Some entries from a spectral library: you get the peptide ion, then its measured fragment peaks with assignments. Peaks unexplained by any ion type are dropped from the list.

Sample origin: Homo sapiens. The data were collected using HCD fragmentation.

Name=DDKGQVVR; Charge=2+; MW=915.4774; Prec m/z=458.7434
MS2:
• 158.092  0.027 [y1-NH3]
• 175.118  0.187 [y1]
• 186.086  0.039 [internal GQ]
• 199.143  0.010 [internal VV]
• 203.065  0.025 [a2]
• 231.060  0.022 [b2]
• 244.128  0.030 [internal DK]
• 257.159  0.047 [y2-NH3]
• 274.186  0.069 [y2]
• 285.154  0.048 [internal GQV]
• 335.204  0.086 [y6-NH3(2+)]
• 341.144  0.019 [b3-H2O]
• 343.717  0.188 [y6(2+)]
• 356.227  0.024 [y3-NH3]
• 373.254  0.108 [y3]
• 392.225  0.026 [y7-H2O(2+)]
• 392.721  0.038 [y7-NH3(2+)]
• 398.165  0.027 [b4-H2O]
• 401.230  0.135 [y7(2+)]
• 416.175  0.014 [b4]
• 449.738  0.026 [prec-H2O(2+)]
• 450.235  0.044 [prec-NH3(2+)]
• 483.302  0.019 [y4-H2O]
• 484.286  0.020 [y4-NH3]
• 501.312  0.123 [y4]
• 541.307  0.046 [y5-NH3]
• 544.236  0.012 [b5]
• 558.333  1.000 [y5]
• 643.298  0.014 [b6]
• 686.426  0.080 [y6]
Conf.: 99%

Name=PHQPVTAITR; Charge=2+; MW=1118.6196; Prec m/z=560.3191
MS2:
• 110.072  0.097 [H immonium]
• 158.093  0.046 [y1-NH3]
• 173.093  0.064 [internal TA]
• 175.119  0.228 [y1]
• 207.125  0.086 [a2]
• 215.140  0.024 [internal IT]
• 226.119  0.063 [internal QP]
• 235.120  1.000 [b2]
• 259.140  0.228 [y2-NH3]
• 266.126  0.096 [internal HQ]
• 276.167  0.014 [y2]
• 286.177  0.070 [internal TAI]
• 363.178  0.186 [b3]
• 369.214  0.046 [internal PVTA]
• 372.225  0.100 [y3-NH3]
• 387.225  0.056 [internal TAIT]
• 434.259  0.028 [y8-H2O(2+)]
• 460.289  0.027 [y4]
• 511.795  0.089 [y9(2+)]
• 543.328  0.061 [y5-H2O]
• 544.308  0.090 [y5-NH3]
• 740.435  0.019 [y7-NH3]
• 757.459  0.844 [y7]
• 867.504  0.027 [y8-H2O]
• 868.487  0.086 [y8-NH3]
• 885.517  0.364 [y8]
Conf.: 99%